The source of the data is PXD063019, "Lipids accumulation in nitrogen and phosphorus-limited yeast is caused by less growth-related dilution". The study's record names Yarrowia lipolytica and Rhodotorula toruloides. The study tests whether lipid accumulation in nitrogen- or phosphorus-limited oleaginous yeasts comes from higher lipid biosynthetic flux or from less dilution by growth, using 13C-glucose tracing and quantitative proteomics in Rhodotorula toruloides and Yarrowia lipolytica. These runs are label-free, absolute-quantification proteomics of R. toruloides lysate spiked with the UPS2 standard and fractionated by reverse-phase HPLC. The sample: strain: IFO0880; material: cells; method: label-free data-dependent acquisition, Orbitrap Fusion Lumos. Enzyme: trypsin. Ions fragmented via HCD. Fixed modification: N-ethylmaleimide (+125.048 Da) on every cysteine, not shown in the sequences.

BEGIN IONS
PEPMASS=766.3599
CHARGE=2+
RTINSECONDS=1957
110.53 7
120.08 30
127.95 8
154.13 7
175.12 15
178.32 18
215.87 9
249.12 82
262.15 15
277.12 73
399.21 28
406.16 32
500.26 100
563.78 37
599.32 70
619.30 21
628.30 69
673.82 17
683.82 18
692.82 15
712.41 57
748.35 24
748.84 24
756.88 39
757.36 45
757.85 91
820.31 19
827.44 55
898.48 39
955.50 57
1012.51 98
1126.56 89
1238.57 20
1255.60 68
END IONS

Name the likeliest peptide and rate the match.
FEENGGADIVTHSR
How sure: 99%

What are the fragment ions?
y4 (500.26), y10 (1012.51), p-NH3++ (757.85), y11 (1126.56), a2 (249.12), b2 (277.12), y5 (599.32), y12++ (628.30), y12 (1255.60), y6 (712.41), y9 (955.50), y7 (827.44), p-H2O++ (757.36), y8 (898.48), y11++ (563.78), b3 (406.16), imm. F (120.08), y3 (399.21), y12-H2O++ (619.30), y12-NH3 (1238.57), b8 (820.31), y13-H2O++ (683.82), y13++ (692.82), y2 (262.15), y1 (175.12)

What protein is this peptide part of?
RHTO0S04e01376g1_1 (RHTO0S_04e01376g, A0A061ANJ4, Rhodotorula toruloides), residues 316 to 329 (shared; other genes: 1).

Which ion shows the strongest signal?
The ion y4 gives the peak at m/z 500.26; it corresponds to the last 4 residues (THSR), charge 1+.